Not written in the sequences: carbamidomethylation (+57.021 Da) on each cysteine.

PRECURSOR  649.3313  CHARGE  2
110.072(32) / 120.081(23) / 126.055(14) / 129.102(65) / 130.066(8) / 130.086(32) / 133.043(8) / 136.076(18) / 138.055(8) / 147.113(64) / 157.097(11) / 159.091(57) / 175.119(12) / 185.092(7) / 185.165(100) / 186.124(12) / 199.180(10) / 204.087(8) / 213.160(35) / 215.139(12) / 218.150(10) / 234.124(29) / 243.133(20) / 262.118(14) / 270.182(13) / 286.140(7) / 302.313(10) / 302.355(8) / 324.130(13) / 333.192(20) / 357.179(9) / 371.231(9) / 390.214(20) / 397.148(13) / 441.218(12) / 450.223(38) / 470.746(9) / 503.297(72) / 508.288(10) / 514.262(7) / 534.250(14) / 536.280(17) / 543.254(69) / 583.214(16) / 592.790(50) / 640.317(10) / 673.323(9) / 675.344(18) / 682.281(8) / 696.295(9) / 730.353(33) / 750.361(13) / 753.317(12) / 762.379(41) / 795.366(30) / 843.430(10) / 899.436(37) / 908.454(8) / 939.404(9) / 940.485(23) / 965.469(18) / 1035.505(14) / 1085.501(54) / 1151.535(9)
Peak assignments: 185.17 a2, 503.30 y4, 543.25 y10++, 129.10 y1-H2O, 147.11 y1, 159.09 Imm-W, 1085.50 y10, 592.79 y11++, 762.38 y7, 450.22 y8++, 899.44 y8, 213.16 b2, 130.09 y1-NH3, 110.07 Imm-H, 795.37 b8, 333.19 y2, 390.21 y3, 965.47 b10, 675.34 y6, 536.28 b5, 534.25 y10-H2O++, 324.13 int. GEH, 270.18 b3, 397.15 int. HSGD, 441.22 y8-H2O++, 157.10 int. VG, 508.29 a5, 908.45 b9, 286.14 int. VGE
Proposed sequence: LVGEHSGDIGWK [high, 99%]
Elemental formula: C58H88N16O18
Calculated monoisotopic mass: 1296.6463 Da
Share of listed intensity explained: 69%
Bonds covered: 10 of 11
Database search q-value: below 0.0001
Measured neutral mass: 1296.648 Da
Probably co-isolated: LENPLGGSGGNGPK, charge 2, m/z 648.83; its peaks: 243.13 b2, 357.18 b3, 673.32 y8, 730.35 y9, 843.43 y10, 940.49 y11

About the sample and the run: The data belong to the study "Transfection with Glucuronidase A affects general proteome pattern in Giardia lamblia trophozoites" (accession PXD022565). This sample is of Giardia duodenalis assemblage B origin. Enzymatic digestion was performed using trypsin. The instrument was Q Exactive HF, and the fragmentation method was HCD.